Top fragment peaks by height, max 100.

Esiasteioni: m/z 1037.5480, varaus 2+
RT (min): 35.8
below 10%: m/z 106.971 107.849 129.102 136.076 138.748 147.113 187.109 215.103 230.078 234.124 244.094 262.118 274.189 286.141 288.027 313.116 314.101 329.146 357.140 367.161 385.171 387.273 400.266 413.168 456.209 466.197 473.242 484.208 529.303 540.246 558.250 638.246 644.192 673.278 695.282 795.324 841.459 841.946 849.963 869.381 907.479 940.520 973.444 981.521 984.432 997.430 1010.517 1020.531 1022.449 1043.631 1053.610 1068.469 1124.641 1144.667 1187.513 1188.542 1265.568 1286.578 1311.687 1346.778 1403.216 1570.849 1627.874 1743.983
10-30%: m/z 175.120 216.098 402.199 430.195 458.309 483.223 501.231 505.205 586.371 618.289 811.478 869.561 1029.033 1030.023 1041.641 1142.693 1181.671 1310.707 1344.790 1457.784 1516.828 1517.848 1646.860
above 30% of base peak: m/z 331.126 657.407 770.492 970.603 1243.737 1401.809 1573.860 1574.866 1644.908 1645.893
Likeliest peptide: TNDVAGDGTTTATVLAQAIVR
Estimated confidence: secure, 99%
Molecular formula: C86H148N26O33
Calculated monoisotopic mass: 2073.0702 Da
Error: +5.4 ppm
Explained intensity: 65%
Backbone bonds with an ion: 19 of 20
Peaks accounted for: y1 = 175.12, internal DV-28 = 187.11, internal DV = 215.10, b2 = 216.10, internal ND = 230.08, internal AGD = 244.09, y2 = 274.19, internal DVA = 286.14, b3-18 = 313.12, b3-17 = 314.10, internal NDV = 329.15, b3 = 331.13, y3 = 387.27, a4 = 402.20, b4-17 = 413.17, b4 = 430.20, y4 = 458.31, b5-18 = 483.22, b5-17 = 484.21, b5 = 501.23, b6-18 = 540.25, b6 = 558.25, y5 = 586.37, y6 = 657.41, b7 = 673.28, y7 = 770.49, y8 = 869.56, y9 = 970.60, precursor-17^2 = 1029.03, y10 = 1041.64, y11 = 1142.69, b13-18 = 1187.51, y12 = 1243.74, b14-18 = 1286.58, y13 = 1344.79, y14 = 1401.81, y15 = 1516.83, y16 = 1573.86, y16 isotope = 1574.87, y17-17 = 1627.87, y17 = 1644.91, y18 = 1743.98

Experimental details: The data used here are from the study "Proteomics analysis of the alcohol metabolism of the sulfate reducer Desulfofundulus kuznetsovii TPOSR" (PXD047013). Sample species: Desulfofundulus sp. TPOSR. Conditions of this sample: strain: TPOSR (DSM 110707); genome: GCF_011393055.1; material: cells; treatment: lactate (20 mM) as electron donor; time: mid-exponential phase. Protease for the digest: trypsin. Instrument: Orbitrap Exploris 480 (fragmentation by HCD).